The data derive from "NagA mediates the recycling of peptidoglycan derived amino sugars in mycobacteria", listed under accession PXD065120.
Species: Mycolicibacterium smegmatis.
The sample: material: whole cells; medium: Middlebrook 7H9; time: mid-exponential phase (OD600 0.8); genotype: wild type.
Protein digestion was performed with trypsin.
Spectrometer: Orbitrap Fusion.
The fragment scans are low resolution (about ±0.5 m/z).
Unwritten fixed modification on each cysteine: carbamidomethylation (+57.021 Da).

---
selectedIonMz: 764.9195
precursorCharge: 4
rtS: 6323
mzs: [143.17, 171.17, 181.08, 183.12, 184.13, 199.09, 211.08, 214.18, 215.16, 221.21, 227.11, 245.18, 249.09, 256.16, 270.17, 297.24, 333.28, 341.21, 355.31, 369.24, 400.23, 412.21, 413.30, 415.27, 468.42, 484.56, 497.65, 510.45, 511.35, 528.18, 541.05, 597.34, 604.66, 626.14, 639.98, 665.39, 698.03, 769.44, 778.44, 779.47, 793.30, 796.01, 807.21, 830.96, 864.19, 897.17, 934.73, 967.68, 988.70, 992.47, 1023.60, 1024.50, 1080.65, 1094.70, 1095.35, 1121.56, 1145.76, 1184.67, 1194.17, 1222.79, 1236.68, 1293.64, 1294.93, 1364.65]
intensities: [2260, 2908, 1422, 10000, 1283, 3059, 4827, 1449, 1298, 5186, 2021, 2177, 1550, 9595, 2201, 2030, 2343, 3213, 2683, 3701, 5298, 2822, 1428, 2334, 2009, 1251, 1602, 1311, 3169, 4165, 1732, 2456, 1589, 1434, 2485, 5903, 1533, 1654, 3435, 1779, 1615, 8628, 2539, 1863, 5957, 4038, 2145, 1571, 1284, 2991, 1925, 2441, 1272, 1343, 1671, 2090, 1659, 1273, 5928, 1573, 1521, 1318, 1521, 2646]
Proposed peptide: AALLVVALSERPDLLMAATEDVLHQPQR
Certainty: secure, 99%
Runners-up: none
Bonds covered: 14 of 27
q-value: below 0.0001
Protein match: Homoserine kinase (thrB, A0R219)
Location: 217-244
Residues the ladder does not order: A1-L3, S9-M16, A18-T19, D21-V22, P26-R28
Peak labels: 256.16 b3+, 333.28 y5++, 341.21 a4+, 369.24 b4+, 400.23 y3+, 468.42 b5+, 528.18 y4+, 665.39 y5+, 769.44 y20+++, 778.44 y6+, 779.47 y6+ isotope, 796.01 y14-H2O++, 807.21 y21+++, 830.96 y22+++, 864.19 y23+++, 897.17 y24+++, 934.73 y25+++, 967.68 y17++ or b10+, 992.47 y8+, 1121.56 y9+, 1236.68 y22-H2O++, 1293.64 y11+, 1364.65 y12+